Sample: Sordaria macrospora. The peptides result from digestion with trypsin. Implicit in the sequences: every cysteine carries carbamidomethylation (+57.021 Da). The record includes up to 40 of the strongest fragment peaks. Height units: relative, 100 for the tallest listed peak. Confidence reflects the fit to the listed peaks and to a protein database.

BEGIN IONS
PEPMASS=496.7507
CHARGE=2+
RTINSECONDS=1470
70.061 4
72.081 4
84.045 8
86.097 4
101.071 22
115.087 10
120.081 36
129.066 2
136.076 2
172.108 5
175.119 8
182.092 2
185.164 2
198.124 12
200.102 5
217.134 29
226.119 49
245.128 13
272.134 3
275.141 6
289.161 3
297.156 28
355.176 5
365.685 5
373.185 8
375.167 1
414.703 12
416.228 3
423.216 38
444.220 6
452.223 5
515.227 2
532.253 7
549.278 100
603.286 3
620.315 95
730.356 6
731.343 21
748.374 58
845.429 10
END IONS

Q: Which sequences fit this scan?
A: FPQAPYNR (firm, 99%)

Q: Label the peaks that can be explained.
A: imm(Q-NH3) = 84.045; imm(Q) = 101.071; imm(F) = 120.081; imm(Y) = 136.076; internal QA-CO = 172.108; y1 = 175.119; internal PQ-CO = 198.124; internal QA = 200.102; a2 = 217.134; internal PQ = 226.119; b2 = 245.128; y2-NH3 = 272.134; y4²⁺ = 275.141; y2 = 289.161; internal PQA = 297.156; b3-H2O = 355.176; b3 = 373.185; internal PYN = 375.167; y7-NH3²⁺ = 414.703; a4 = 416.228; y7²⁺ = 423.216; b4 = 444.220; y3 = 452.223; y4-NH3 = 532.253; y4 = 549.278; y5-NH3 = 603.286; y5 = 620.315; y6-NH3 = 731.343; y6 = 748.374; y7 = 845.429

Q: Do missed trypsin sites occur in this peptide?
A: It has none.

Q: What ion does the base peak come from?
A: mz=549.278; ion=y4; description=the last 4 residues (PYNR), charge 1+

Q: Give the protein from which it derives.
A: MARVEL domain-containing protein (SMACR_06599, A0A8S8ZW01), residues 358 to 365.

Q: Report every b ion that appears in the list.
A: b2, b3 and b4.